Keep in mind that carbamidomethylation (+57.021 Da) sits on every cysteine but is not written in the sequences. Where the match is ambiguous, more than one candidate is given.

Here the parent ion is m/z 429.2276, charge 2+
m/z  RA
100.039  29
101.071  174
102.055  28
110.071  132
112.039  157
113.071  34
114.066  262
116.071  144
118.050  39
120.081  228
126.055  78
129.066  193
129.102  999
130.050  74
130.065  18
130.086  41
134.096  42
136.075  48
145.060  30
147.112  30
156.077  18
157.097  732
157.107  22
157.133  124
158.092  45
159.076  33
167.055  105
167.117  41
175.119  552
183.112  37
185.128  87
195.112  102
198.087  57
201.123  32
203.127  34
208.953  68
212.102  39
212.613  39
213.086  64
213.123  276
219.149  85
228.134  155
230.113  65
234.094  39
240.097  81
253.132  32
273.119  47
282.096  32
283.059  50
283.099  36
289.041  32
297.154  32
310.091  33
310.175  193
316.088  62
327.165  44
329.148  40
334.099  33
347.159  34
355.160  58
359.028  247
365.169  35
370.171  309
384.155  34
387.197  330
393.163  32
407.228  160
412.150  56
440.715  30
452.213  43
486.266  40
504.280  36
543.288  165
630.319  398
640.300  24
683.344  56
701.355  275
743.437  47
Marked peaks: [(175.12, "y1 +R"), (387.20, "y3 +PD"), (486.27, "y4 +V"), (543.29, "y5 +G"), (630.32, "y6 +S"), (701.36, "y7 +A"), (157.10, "b1 +[Carbamyl]-L"), (228.13, "b2 +A"), (157.11, "y1-H2O"), (158.09, "y1-NH3"), (273.12, "y2-NH3"), (370.17, "y3-NH3"), (297.15, "b3-H2O"), (129.10, "a1"), (145.06, "int. SG"), (159.08, "int. AS"), (213.09, "int. PD")]
Proposed peptide: [Carbamyl]-LASGVPDR
Probability correct: 90%
Chemical formula: C35H60N12O13
Precursor mass error: +0.4 ppm
Cleavages seen: 6 of 7
Order not shown by the fragments: P6-D7

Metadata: Source species: Rattus norvegicus. Recorded for this sample: method: nanoLC-MS/MS, data-dependent acquisition, label-free. Digestion was done with trypsin.